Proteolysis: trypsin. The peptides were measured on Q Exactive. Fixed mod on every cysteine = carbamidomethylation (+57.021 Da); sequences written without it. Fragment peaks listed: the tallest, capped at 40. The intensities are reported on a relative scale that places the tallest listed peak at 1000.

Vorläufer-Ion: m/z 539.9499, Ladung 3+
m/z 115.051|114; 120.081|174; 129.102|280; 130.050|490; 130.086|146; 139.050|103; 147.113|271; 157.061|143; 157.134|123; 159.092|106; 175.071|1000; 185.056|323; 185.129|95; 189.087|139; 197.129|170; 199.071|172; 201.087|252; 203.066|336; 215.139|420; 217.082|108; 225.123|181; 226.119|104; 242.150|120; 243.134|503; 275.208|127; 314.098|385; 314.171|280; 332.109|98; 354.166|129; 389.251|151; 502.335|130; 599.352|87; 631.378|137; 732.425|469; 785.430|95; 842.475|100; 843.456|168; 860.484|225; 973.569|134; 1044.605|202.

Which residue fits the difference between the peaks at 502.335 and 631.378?
The spacing of 129.043 matches glutamate (E), whose residue mass is 129.043.

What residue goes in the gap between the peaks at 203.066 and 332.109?
The match is glutamate (E): gap 129.043, residue mass 129.043.

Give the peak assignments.
147.113 [y1], 275.208 [y2], 389.251 [y3], 502.335 [y4], 631.378 [y5], 732.425 [y6], 860.484 [y7], 973.569 [y8], 1044.605 [y9], 203.066 [b2], 332.109 [b3], 129.102 [y1-H2O], 130.086 [y1-NH3], 842.475 [y7-H2O], 843.456 [y7-NH3], 185.056 [b2-H2O], 314.098 [b3-H2O], 175.071 [a2], 157.134 [internal AL-CO], 185.129 [internal AL], 189.087 [internal SE-CO], 199.071 [internal SE-H2O], 201.087 [internal EA], 215.139 [internal EL-CO], 217.082 [internal SE], 225.123 [internal EL-H2O], 242.150 [internal LQ], 243.134 [internal EL], 314.171 [internal LEA]

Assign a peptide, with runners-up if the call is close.
DSELEALQTELNKK
Probability correct: 0.99